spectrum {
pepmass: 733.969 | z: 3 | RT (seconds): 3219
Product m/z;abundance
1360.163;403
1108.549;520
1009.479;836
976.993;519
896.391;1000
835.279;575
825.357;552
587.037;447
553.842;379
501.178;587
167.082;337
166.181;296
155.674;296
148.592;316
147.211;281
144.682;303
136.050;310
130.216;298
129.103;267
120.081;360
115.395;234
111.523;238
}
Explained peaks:
896.391 y7
1009.479 y8
501.178 b4
835.279 b7
825.357 y6
1108.549 y9
120.081 Imm-F
129.103 y1-H2O
Top hit: QPC[Carbamidomethyl]DSSC[Carbamidomethyl]PC[Carbamidomethyl]VIAQNFC[Carbamidomethyl]EK (90%)
Modifications: carbamidomethylation on C3, carbamidomethylation on C7, carbamidomethylation on C9 and carbamidomethylation on C16
Molecular formula: C88H138N26O32S4
Calculated monoisotopic mass: 2198.8853 Da
Explained intensity: 50%
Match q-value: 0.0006
Source protein: Histone-lysine N-methyltransferase EZH2 (EZH2, Q15910)
Order not shown by the fragments: Q1-D4, S5-C7, P8-C9, Q13-K18

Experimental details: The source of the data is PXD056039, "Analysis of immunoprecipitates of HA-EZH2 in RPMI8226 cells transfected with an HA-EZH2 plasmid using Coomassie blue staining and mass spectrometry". Species sampled: Homo sapiens. Conditions of this sample: strain: RPMI8226; material: myeloma cell line immunoprecipitate; genotype: transfected with HA-EZH2 plasmid; treatment: anti-HA immunoprecipitation (bait HA-EZH2); extract: anti-HA immunoprecipitate, SDS-PAGE gel band, trypsin digest. The proteins had been digested by trypsin. MS2 spectra: HCD, acquired on LTQ Orbitrap.